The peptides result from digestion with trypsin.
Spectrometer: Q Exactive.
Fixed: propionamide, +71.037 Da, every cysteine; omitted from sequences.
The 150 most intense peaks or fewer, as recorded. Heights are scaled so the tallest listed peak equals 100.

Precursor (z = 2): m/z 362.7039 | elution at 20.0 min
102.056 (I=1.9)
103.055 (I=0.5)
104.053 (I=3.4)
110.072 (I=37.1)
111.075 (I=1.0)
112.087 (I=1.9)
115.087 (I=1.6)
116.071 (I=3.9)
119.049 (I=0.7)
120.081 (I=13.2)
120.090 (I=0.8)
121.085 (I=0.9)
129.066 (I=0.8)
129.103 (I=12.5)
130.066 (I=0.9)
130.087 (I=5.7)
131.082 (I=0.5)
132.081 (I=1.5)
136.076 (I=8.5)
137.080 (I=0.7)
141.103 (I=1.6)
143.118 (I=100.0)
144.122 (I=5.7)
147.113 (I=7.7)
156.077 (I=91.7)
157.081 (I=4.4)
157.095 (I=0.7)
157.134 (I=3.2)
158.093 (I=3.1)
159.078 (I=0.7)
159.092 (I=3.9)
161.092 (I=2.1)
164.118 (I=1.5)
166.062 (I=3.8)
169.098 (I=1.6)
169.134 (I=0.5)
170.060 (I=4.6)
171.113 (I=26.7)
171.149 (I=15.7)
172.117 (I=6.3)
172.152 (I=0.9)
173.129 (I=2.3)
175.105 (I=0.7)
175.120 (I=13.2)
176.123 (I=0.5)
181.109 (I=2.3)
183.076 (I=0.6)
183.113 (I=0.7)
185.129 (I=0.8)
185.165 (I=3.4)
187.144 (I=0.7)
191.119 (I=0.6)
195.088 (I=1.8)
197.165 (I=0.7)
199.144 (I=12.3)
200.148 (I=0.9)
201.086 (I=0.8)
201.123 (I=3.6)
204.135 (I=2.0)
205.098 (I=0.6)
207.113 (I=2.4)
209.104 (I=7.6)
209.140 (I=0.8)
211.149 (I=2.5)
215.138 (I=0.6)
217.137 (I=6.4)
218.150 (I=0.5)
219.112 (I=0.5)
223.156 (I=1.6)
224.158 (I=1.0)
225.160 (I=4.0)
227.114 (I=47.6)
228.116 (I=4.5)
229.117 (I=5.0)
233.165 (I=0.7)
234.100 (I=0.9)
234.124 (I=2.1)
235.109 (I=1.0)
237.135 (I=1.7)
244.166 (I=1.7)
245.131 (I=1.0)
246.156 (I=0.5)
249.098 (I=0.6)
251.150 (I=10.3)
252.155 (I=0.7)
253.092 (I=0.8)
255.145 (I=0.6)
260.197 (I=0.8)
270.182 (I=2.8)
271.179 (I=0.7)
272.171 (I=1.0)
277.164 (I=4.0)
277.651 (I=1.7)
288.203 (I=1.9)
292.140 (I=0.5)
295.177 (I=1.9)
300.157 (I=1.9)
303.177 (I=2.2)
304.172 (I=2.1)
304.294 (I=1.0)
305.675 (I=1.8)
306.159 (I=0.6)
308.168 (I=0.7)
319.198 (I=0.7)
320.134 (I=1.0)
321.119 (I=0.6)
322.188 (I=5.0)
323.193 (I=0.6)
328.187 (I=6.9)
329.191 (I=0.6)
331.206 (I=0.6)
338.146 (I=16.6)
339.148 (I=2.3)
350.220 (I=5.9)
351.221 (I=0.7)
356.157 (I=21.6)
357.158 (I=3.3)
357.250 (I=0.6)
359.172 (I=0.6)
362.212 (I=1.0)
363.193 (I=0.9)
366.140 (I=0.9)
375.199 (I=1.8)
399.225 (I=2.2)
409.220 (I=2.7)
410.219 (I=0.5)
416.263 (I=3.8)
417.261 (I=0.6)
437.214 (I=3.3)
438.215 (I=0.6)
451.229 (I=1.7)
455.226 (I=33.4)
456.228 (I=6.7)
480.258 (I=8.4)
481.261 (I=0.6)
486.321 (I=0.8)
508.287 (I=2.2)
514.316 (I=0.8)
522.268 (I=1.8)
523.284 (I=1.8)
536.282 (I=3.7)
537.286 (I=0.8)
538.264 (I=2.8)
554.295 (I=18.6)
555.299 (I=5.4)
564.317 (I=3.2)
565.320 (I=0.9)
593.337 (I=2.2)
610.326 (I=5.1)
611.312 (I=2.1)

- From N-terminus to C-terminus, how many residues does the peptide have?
  The peptide has 7 residues.

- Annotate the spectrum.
  102.056 (immonium E), 110.072 (immonium H), 111.075 (immonium H 13C), 143.118 (a2), 144.122 (a2 13C), 171.113 (b2), 172.117 (b2 13C), 201.123 (int(VE-CO)), 209.104 (y2-H2O), 209.140 (int(VH-CO)), 219.112 (y4-H2O 2+), 227.114 (y2), 228.116 (y2 13C), 229.117 (int(VE)), 237.135 (int(VH)), 270.182 (b3), 277.651 (y5 2+), 306.159 (y6 2+), 328.187 (int(VEV)), 329.191 (int(VEV) 13C), 399.225 (b4), 437.214 (y4-H2O), 438.215 (y4-H2O 13C), 455.226 (y4), 456.228 (y4 13C), 536.282 (y5-H2O), 537.286 (y5-H2O 13C), 554.295 (y5), 555.299 (y5 13C), 611.312 (y6)

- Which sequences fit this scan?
  IGVEVHA - fairly confident, 95%